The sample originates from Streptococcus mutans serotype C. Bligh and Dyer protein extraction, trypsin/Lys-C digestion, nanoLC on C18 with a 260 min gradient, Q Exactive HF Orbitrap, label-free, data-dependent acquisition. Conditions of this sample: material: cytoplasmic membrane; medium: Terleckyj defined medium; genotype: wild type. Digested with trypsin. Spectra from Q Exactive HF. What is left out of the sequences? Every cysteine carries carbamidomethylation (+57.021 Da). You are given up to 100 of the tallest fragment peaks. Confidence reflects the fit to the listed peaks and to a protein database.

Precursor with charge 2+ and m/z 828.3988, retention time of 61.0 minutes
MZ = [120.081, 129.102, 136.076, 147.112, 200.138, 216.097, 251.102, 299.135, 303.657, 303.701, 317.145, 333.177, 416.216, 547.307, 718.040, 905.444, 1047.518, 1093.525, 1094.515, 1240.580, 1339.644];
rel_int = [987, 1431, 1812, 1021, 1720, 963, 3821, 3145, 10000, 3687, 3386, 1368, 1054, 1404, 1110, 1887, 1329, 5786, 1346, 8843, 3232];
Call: TSQVFGMTQETLGEK - confident
Mods: none | Formula: C70H114N18O26S | Precursor error: -2.5 ppm | Bonds covered: 7 of 14 | Protein: Integral membrane protein (SMU_929c, Q8DUJ8) | Location: 32-46 | Precursor neutral mass: 1654.783 Da | Residues whose order the peaks leave open: T1-Q3, G6-M7, T8-E10, T11-L12, G13-E14
Ion assignments:
120.08  imm(F)
129.10  y1-H2O
147.11  y1
216.10  int(SQ)
299.14  b3-H2O
317.15  b3
333.18  y3
416.22  b4
547.31  y5
905.44  y8
1093.53  y10
1240.58  y11
1339.64  y12